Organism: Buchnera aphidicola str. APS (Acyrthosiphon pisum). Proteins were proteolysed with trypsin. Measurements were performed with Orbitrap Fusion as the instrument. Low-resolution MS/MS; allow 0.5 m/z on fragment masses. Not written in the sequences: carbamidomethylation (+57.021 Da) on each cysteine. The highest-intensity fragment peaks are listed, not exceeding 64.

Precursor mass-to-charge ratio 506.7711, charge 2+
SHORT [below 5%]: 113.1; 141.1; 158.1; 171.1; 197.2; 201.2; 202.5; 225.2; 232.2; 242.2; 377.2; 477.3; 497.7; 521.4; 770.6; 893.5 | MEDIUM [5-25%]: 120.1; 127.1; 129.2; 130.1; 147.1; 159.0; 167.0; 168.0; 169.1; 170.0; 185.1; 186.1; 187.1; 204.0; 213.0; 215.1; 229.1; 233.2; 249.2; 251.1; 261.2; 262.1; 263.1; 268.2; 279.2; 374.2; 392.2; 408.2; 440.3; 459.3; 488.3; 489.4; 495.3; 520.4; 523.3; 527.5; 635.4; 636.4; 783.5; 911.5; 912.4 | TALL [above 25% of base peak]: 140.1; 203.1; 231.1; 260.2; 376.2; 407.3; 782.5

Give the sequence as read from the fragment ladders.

The precursor's neutral mass is 1011.528 Da, given m/z 506.7711 and charge 2+.

y ladder, read from the C-terminal end, beginning with water plus a proton (19.018):
y1 147.1: +128.1 = K/Q
y2 260.2: +113.1 = L/I
y3 407.3: +147.1 = F
y4 520.4: +113.1 = L/I
y5 635.4: +115.0 = D
y6 782.5: +147.1 = F
y7 911.5: +129.0 = E
Between the last y ion and the whole peptide (MH+): 101.0 = T

Matched peptide: TEFDIFLK. Calculated mass: 1011.528 Da. Telling L from I or K from Q takes more than these masses.

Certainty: very high, 99%
Interpreted peaks: {"147.1": "y1", "260.2": "y2", "407.3": "y3", "520.4": "y4", "635.4": "y5", "782.5": "y6", "911.5": "y7", "231.1": "b2", "129.2": "y1-H2O", "242.2": "y2-H2O", "893.5": "y7-H2O", "213.0": "b2-H2O", "203.1": "a2", "497.7": "precursor-H2O++", "120.1": "imm F", "408.2": "y3 M+1", "521.4": "y4 M+1", "636.4": "y5 M+1", "783.5": "y6 M+1", "912.4": "y7 M+1"}